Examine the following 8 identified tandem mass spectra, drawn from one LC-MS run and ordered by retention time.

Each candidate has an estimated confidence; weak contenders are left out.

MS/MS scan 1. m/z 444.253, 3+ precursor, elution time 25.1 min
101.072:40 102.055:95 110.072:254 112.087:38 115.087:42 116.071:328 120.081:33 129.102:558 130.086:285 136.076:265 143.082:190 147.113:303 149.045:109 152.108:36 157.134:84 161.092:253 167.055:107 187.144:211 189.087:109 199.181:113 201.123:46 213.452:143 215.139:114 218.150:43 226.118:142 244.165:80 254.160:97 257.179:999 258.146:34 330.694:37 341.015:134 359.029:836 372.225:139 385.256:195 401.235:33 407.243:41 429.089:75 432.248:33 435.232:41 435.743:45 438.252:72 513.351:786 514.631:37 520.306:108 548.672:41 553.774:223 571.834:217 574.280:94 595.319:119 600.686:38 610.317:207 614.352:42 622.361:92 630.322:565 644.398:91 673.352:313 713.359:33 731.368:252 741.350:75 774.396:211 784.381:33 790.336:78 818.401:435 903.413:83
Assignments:
  147.113 y1
  513.351 y4
  257.179 y4++
  571.834 y10++
  622.361 y11++
  189.087 b2
  818.401 b8
  129.102 y1-H2O
  130.086 y1-NH3
  161.092 a2
  438.252 precursor-H2O+++
  112.087 Imm-R-NH3
Proposed peptides:
* STGLRTSDPRLK: 90%
Protein match: Glutaminase kidney isoform, mitochondrial (Gls, D3Z7P3)

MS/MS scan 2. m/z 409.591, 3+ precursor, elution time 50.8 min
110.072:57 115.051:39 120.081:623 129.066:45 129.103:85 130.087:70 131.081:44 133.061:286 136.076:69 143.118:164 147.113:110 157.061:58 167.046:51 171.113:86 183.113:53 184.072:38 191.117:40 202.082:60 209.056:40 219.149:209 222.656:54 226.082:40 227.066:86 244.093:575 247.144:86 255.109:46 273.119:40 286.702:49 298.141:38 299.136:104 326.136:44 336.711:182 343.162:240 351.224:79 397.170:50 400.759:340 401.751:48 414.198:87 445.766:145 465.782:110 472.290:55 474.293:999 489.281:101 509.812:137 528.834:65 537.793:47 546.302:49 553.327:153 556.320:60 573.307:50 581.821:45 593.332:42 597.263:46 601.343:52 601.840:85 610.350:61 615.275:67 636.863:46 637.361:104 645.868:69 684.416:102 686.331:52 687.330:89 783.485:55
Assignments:
  147.113 y1
  472.290 y9++
  528.834 y10++
  171.113 b2
  129.103 y1-H2O
  130.087 y1-NH3
  143.118 a2
Proposed peptides:
* AVIALNRGVSVK: 90%
Protein match: Glycerophosphocholine phosphodiesterase GPCPD1 (Gpcpd1, Q8C0L9)

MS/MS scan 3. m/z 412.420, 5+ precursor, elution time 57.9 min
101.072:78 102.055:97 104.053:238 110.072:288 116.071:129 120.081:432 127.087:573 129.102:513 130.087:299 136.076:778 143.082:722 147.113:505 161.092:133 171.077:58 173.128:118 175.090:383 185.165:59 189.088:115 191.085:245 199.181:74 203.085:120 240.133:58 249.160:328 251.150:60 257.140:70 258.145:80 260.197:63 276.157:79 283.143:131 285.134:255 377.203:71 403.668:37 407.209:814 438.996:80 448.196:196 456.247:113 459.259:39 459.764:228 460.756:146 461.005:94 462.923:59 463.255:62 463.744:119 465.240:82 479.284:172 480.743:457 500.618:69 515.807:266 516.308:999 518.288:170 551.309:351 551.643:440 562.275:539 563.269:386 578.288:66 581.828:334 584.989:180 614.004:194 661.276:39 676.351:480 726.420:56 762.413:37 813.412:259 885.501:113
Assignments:
  147.113 y1
  465.240 y8++
  578.288 y10++
  518.288 y13+++
  551.309 y14+++
  584.989 y15+++
  614.004 y16+++
  377.203 b10+++
  129.102 y1-H2O
  130.087 y1-NH3
  885.501 b8-H2O
  191.085 a2
  102.055 Imm-E
  104.053 Imm-M
  120.081 Imm-F
  551.643 y14+++ isotope
Proposed peptides:
* SMSTVIRKPEGGFRMFSK: 90%
Protein match: Plasma membrane calcium-transporting ATPase 4 (Atp2b4, Q6Q477)

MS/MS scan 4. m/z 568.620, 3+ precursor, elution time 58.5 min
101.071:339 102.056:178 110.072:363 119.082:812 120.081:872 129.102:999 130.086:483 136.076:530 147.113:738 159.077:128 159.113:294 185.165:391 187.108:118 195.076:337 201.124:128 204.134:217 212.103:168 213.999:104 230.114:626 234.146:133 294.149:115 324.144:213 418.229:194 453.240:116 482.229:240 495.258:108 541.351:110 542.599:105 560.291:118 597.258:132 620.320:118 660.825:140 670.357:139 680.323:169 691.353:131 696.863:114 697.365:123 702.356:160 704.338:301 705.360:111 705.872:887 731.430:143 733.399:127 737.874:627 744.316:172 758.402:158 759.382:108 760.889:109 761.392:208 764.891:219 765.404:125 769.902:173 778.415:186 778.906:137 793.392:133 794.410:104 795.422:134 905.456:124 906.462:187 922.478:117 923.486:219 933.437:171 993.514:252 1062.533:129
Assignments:
  147.113 y1
  294.149 y2
  482.229 y4
  597.258 y5
  744.316 y6
  702.356 y11++
  737.874 y12++
  230.114 b2
  620.320 b5
  733.399 b6
  129.102 y1-H2O
  130.086 y1-NH3
  418.229 y4-CH4SO
  680.323 y6-CH4SO
  670.357 y11-CH4SO++
  705.872 y12-CH4SO++
  793.392 y13-NH3++
  212.103 b2-H2O
  101.071 Imm-Q
  120.081 Imm-F
  136.076 Imm-Y
Proposed peptides:
* TQAYRLVQFDTSM[Oxidation]K: 99%
Protein match: Mitochondrial amidoxime reducing component 2 (Mtarc2, Q922Q1)

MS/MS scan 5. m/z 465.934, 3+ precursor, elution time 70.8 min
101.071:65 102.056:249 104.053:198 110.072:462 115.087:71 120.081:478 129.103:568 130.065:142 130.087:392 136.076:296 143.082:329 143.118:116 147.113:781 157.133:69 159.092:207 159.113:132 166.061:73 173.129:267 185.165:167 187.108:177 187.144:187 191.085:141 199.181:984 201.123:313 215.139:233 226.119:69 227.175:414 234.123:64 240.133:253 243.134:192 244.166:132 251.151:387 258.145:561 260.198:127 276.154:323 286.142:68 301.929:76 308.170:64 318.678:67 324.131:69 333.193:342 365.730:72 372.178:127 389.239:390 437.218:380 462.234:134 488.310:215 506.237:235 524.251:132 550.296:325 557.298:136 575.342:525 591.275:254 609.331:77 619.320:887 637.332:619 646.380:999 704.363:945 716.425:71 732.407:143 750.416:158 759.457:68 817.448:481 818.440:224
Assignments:
  147.113 y1
  276.154 y2
  389.239 y3
  488.310 y4
  575.342 y5
  646.380 y6
  759.457 y7
  251.151 b2
  308.170 b3
  437.218 b4
  550.296 b5
  637.332 b6
  750.416 b7
  129.103 y1-H2O
  130.087 y1-NH3
  258.145 y2-H2O
  619.320 b6-H2O
  732.407 b7-H2O
  159.113 SV-CO internal
  173.129 IS-CO internal
  187.108 SV internal
  201.123 IS internal
  215.139 EI-CO internal
  243.134 EI internal
  324.131 HGE internal
  102.056 Imm-E
  110.072 Imm-H
Proposed peptides:
* IHGEISIASVIEK: 99%
Protein match: Threonine--tRNA ligase 2, cytoplasmic (Tars3, Q8BLY2)

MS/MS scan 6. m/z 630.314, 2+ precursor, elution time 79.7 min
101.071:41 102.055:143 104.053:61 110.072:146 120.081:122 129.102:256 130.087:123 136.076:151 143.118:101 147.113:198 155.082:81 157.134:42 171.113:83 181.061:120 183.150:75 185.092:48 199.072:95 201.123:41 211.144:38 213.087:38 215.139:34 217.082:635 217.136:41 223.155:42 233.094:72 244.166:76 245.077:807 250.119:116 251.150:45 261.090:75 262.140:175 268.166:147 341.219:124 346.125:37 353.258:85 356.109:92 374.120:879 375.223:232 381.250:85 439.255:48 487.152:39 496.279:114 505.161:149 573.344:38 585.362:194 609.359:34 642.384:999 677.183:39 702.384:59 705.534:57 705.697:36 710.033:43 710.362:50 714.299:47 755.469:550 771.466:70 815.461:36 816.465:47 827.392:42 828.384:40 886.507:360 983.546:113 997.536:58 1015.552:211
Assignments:
  147.113 y1
  262.140 y2
  375.223 y3
  585.362 y5
  642.384 y6
  755.469 y7
  886.507 y8
  1015.552 y9
  245.077 b2
  374.120 b3
  505.161 b4
  129.102 y1-H2O
  130.087 y1-NH3
  997.536 y9-H2O
  356.109 b3-H2O
  487.152 b4-H2O
  217.082 a2
  346.125 a3
  143.118 IG-CO internal
  155.082 GP internal
  171.113 IG internal
  183.150 PI-CO internal
  211.144 PI internal
  233.094 EM-CO internal
  261.090 EM internal
  268.166 IGP internal
  381.250 IGPI internal
  439.255 PILD internal
  102.055 Imm-E
  104.053 Imm-M
Proposed peptides:
* DEEMIGPILDK: 99%
Protein match: Obg-like ATPase 1 (Ola1, Q9CZ30)

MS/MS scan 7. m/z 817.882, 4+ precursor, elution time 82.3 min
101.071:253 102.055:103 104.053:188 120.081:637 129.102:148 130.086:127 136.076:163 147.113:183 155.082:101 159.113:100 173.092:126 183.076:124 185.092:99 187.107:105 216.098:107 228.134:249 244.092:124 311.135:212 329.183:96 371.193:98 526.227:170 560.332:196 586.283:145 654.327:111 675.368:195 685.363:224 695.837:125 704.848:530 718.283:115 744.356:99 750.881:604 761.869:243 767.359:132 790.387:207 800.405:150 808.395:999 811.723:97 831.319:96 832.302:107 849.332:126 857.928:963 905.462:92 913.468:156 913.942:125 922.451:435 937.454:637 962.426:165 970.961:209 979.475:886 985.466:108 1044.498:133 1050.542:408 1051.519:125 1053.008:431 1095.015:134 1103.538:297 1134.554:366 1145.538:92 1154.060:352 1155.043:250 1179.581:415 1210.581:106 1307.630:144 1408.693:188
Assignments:
  147.113 y1
  685.363 y11++
  750.881 y12++
  808.395 y13++
  857.928 y14++
  922.451 y15++
  979.475 y16++
  1053.008 y17++
  1103.538 y18++
  1154.060 y19++
  1210.581 y20++
  718.283 b7
  849.332 b8
  129.102 y1-H2O
  130.086 y1-NH3
  913.942 y15-NH3++
  970.961 y16-NH3++
  1044.498 y17-NH3++
  1095.015 y18-NH3++
  1145.538 y19-NH3++
  183.076 b2-H2O
  311.135 b3-H2O
  526.227 b5-H2O
  831.319 b8-H2O
  832.302 b8-NH3
  102.055 a1
  173.092 a2
  216.098 NT internal
  244.092 NE internal
  371.193 IQE internal
  101.071 Imm-Q
  104.053 Imm-M
  120.081 Imm-F
Proposed peptides:
* EAQNTCAMLTTFNEVDMSNIQEMRARHK: 90%
Protein match: Dihydrolipoyllysine-residue succinyltransferase component of 2-oxoglutarate dehydrogenase complex, mitochondrial (Dlst, Q9D2G2)
Likely co-fragmented peptide: LNTQEIFDDWARK, 2+, precursor 818.41. Ions: b2 228.134, b3 329.183, y4 560.332, b5 586.283, y6 790.387, y7 937.454, y8 1050.542, y9 1179.581, y11 1408.693

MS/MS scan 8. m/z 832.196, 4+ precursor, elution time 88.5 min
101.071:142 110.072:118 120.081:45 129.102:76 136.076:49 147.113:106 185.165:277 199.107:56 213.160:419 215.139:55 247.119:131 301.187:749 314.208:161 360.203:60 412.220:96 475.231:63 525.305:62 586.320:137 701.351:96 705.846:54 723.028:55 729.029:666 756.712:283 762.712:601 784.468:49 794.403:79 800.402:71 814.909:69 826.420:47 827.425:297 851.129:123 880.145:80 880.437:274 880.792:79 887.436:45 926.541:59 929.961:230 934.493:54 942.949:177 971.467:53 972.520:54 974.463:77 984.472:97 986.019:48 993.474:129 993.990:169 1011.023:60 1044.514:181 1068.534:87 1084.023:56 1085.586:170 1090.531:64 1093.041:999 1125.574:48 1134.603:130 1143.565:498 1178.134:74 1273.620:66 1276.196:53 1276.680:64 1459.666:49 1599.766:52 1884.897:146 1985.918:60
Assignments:
  147.113 y1
  986.019 y17++
  1134.603 y20++
  1178.134 y21++
  1276.196 y23++
  851.129 y23+++
  880.145 y24+++
  934.493 y25+++
  412.220 b4
  525.305 b5
  129.102 y1-H2O
  1085.586 b20-H2O++
  101.071 Imm-Q
  110.072 Imm-H
  120.081 Imm-F
  136.076 Imm-Y
Proposed peptides:
* SPQVLYSPVSPLSPHRLLDTSFASSERLNK: 90%
Protein match: Protein bassoon (Bsn, O88737)

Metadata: The biological material was derived from Mus musculus. Label-free total protein approach proteomics comparing young (1 month) and aged (22 month) mouse brains. Hippocampus, frontal cortex and cerebellum from five animals per age group were analysed to assess age-related changes in energy metabolism and neurotransmission proteins. Brain regions lysed in SDS; MED FASP digestion with LysC then trypsin without cysteine alkylation; LC-MS/MS on Q Exactive HF; MaxQuant analysis with total protein approach quantification. Sample conditions: strain: C57BL/10J; extract: SDS lysate, MED FASP LysC and trypsin digest. The peptides result from digestion with trypsin. How were the spectra acquired? On Q Exactive HF, using HCD.